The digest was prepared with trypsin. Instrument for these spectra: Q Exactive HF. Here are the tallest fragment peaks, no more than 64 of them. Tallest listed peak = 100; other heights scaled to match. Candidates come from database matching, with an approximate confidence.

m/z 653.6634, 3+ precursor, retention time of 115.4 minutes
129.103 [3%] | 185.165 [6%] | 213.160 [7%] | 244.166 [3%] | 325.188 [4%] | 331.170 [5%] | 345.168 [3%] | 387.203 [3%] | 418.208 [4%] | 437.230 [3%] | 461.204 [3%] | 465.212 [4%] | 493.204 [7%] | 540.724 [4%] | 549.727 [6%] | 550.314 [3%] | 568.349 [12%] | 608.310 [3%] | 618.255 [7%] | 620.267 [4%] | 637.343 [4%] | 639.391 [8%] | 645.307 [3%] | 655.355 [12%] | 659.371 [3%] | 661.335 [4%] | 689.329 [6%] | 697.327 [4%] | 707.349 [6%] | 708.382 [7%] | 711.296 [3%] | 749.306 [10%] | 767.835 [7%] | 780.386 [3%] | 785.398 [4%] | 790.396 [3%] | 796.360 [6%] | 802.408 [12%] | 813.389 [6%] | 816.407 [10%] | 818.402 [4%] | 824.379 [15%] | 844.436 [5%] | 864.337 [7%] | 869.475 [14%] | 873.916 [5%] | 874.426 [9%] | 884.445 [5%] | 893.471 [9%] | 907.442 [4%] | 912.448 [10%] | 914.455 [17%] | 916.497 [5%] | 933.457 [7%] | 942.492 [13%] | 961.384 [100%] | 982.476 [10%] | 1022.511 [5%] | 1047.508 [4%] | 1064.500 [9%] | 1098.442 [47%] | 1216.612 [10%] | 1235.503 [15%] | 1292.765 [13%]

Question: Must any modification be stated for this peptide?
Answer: None to report.

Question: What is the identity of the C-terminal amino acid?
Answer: Arginine, written R.

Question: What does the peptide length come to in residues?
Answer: The peptide has 16 residues.

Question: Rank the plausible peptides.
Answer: VLVLLWHHPDESDENR
Estimated probability: 0.99
Other candidates: none close

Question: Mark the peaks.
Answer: y8 at 961.38; y9 at 1098.44; y10 at 1235.50; y13++ at 824.38; y6 at 749.31; y12++ at 767.84; y10++ at 618.26; y7 at 864.34; b2 at 213.16; y9++ at 549.73; a2 at 185.17; y14++ at 873.92; y5 at 620.27; y9-H2O++ at 540.72; y3 at 418.21; int LWH at 437.23; int LLWH at 550.31; int WHH at 461.20; y11++ at 711.30

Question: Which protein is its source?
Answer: Putative IWS1 transcription factor (BN1205_068470, A0A125YLX8, Toxoplasma gondii), residues 330 to 345.